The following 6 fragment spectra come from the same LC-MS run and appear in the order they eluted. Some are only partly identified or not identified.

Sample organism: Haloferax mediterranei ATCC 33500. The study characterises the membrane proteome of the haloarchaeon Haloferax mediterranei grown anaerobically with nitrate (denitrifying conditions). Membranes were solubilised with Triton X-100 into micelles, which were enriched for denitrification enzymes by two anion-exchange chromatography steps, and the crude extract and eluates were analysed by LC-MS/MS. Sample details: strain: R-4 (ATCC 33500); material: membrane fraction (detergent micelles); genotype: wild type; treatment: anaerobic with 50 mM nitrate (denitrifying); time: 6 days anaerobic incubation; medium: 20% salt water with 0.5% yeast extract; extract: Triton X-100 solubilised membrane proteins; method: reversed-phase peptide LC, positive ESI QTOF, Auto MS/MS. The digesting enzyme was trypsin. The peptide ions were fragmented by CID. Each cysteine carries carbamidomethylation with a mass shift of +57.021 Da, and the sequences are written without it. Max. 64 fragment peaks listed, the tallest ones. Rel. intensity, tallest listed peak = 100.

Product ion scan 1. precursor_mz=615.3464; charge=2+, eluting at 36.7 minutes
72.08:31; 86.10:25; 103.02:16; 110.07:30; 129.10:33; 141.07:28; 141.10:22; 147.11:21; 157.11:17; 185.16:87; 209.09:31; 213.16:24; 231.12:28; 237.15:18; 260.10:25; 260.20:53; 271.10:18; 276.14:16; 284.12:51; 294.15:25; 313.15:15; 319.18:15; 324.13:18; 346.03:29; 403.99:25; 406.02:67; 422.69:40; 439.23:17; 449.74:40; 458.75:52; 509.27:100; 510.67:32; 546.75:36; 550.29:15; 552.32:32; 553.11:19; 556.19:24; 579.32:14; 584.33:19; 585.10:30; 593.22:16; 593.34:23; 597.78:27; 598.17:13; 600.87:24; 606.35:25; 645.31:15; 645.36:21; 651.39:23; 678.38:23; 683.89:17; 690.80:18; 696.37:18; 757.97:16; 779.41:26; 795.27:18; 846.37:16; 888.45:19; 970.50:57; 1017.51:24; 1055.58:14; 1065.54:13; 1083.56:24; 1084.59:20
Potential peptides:
#1 VITHTVPAELK with a sodium ion in place of a proton (+21.982 Da); the site is not settled (0.90)
Protein: Large ribosomal subunit protein uL3 (rplC, I3R7Q9) | Neutral mass: 1228.678 Da
Annotated peaks: imm. V = 72.08, imm. L/I = 86.10, imm. H = 110.07, y1-H2O = 129.10, y1 = 147.11, a2 = 185.16, b2 = 213.16, y2 = 260.20, int. THTV = 439.23, y8-H2O 2+ = 449.74, y8 2+ = 458.75, y9 2+ = 509.27, b5 = 552.32, y5 = 579.32, precursor-H2O 2+ = 606.35, b6 = 651.39, y6 = 678.38, b9 = 970.50, y9 = 1017.51, b10 = 1083.56

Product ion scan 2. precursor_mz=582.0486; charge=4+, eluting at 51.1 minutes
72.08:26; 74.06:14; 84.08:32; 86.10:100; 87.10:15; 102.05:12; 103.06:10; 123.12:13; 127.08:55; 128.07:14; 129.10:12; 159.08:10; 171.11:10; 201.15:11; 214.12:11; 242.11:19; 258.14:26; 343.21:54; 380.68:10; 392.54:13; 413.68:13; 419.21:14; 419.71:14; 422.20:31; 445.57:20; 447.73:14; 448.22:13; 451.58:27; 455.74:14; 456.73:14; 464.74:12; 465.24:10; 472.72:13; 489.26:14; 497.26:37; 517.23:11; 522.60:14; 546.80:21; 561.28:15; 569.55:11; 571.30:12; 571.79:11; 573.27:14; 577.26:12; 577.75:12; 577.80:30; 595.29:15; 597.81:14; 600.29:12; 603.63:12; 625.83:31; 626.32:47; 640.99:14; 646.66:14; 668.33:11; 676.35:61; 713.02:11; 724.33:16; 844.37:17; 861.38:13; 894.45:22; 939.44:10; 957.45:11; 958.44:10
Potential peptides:
#1 KSEEK[Carbamyl]DTITGTVVGIEHDPAR (0.40)
#2 K[Carbamyl]SEEKDTITGTVVGIEHDPAR (0.25)
#3 [Carbamyl]-KSEEKDTITGTVVGIEHDPAR (0.20)
#4 none of these (0.15)
The fragments leave the site open.
Protein: Large ribosomal subunit protein uL2 (rpl2P, I3R7Q6) | Neutral mass: 2324.165 Da
Annotated peaks (top candidate): imm. V = 72.08, imm. T = 74.06, imm. K-NH3 = 84.08, imm. L/I = 86.10, imm. L/I 13C = 87.10, imm. E = 102.05, y6 3+ = 242.11, int. GTV = 258.14, y3 = 343.21, b6 2+ = 380.68, y7 2+ = 419.21, b7-H2O 2+ = 422.20, y8 2+ = 447.73, y9 2+ = 497.26, y10 2+ = 546.80, precursor-NH3 4+ = 577.80, y5 = 595.29, y12 2+ = 625.83, y13 2+ = 676.35, y6 = 724.33, b7-NH3 = 844.37, b7 = 861.38, y8 = 894.45, b8-NH3 = 957.45

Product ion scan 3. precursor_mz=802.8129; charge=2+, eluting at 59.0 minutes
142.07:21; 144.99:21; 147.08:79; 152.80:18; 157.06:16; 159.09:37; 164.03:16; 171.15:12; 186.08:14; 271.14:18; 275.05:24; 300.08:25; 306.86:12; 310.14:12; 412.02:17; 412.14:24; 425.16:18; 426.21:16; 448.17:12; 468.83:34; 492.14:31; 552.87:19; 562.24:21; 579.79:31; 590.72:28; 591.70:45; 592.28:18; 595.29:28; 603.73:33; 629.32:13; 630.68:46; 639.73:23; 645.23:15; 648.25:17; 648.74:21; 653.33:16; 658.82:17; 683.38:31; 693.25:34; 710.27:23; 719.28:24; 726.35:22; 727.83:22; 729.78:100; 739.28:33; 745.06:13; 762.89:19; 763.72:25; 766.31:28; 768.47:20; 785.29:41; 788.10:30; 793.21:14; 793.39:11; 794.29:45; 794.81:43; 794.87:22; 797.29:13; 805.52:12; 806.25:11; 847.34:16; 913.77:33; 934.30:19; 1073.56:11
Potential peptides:
#1 NAWIGEGEGEVDYQ, carrying a calcium ion in place of two protons (+37.947 Da) at an undetermined site (0.40)
#2 none of these (0.60)
Neutral mass: 1603.611 Da
Annotated peaks: y1 = 147.08, imm. W = 159.09, b2 = 186.08, y2 = 310.14, y3 = 425.16, precursor-NH3 2+ = 794.29, y8 = 934.30

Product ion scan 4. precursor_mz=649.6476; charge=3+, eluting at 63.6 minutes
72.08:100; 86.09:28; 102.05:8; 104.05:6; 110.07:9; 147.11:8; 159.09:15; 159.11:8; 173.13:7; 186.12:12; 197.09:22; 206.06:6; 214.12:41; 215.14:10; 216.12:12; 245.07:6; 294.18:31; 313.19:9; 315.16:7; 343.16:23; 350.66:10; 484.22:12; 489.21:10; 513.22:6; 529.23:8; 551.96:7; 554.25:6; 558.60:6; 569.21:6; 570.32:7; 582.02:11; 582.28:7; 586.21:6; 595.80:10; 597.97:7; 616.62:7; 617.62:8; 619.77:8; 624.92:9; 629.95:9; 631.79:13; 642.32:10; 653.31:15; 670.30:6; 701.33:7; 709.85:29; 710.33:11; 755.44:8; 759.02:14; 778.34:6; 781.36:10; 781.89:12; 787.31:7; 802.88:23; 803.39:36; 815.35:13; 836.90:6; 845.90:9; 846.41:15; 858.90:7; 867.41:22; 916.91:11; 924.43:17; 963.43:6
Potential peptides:
#1 VNEWIDEGHLSK[Carbamyl]SDFK (0.70)
#2 VNEWIDEGHLSKSDFK[Carbamyl] (0.10)
#3 none of these (0.20)
The fragments leave the site open.
Neutral mass: 1945.921 Da
Annotated peaks (top candidate): imm. V = 72.08, imm. L/I = 86.09, imm. E = 102.05, imm. H = 110.07, y1 = 147.11, imm. W = 159.09, a2 = 186.12, b2-NH3 = 197.09, b2 = 214.12, int. DE = 245.07, y2 = 294.18, a3 = 315.16, b3 = 343.16, b4 = 529.23, y10 2+ = 595.80, y15 3+ = 616.62, b11-H2O 2+ = 631.79, b5 = 642.32, y11 2+ = 653.31, y12-NH3 2+ = 701.33, y12 2+ = 709.85, y13 2+ = 802.88, y13 2+ 13C = 803.39, y14-NH3 2+ = 858.90, y14 2+ = 867.41, y15 2+ = 924.43

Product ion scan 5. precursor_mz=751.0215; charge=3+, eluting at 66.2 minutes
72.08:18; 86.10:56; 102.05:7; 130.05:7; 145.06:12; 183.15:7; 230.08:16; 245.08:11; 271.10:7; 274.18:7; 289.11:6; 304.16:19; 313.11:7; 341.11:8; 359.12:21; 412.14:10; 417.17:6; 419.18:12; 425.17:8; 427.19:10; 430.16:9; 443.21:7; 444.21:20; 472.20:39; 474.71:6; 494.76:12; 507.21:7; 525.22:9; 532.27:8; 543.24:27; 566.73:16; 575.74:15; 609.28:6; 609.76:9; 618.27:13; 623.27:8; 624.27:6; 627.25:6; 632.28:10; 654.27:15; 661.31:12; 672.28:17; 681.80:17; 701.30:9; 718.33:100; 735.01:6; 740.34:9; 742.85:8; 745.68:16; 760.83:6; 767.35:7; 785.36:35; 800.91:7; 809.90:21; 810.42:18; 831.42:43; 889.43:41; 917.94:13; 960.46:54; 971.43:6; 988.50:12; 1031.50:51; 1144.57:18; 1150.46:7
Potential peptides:
#1 SGSGQSEPPVDSIVGTGDDGIVR, carrying a sodium ion in place of a proton (+21.982 Da) at an undetermined site (0.40)
#2 none of these (0.60)
Neutral mass: 2250.043 Da
Annotated peaks: imm. V = 72.08, imm. L/I = 86.10, b2 = 145.06, b4-H2O = 271.10, y2 = 274.18, b5 = 417.17, y10 2+ = 494.76, y9 = 889.43, y18 2+ = 917.94, y10 = 988.50, b12 = 1150.46

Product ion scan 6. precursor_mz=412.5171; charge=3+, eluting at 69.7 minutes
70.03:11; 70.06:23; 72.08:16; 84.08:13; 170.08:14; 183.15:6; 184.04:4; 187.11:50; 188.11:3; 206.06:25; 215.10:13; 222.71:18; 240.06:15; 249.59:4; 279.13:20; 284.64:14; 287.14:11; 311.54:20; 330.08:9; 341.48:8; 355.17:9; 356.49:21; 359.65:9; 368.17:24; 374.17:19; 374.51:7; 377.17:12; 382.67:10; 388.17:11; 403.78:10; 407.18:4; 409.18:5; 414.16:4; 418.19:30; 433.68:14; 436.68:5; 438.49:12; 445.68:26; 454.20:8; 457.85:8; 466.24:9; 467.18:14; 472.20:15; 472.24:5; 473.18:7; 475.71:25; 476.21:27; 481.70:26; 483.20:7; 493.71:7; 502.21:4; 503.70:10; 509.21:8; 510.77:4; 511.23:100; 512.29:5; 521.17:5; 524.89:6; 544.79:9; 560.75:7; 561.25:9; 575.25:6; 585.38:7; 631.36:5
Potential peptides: no confident match
Neutral mass: 1234.529 Da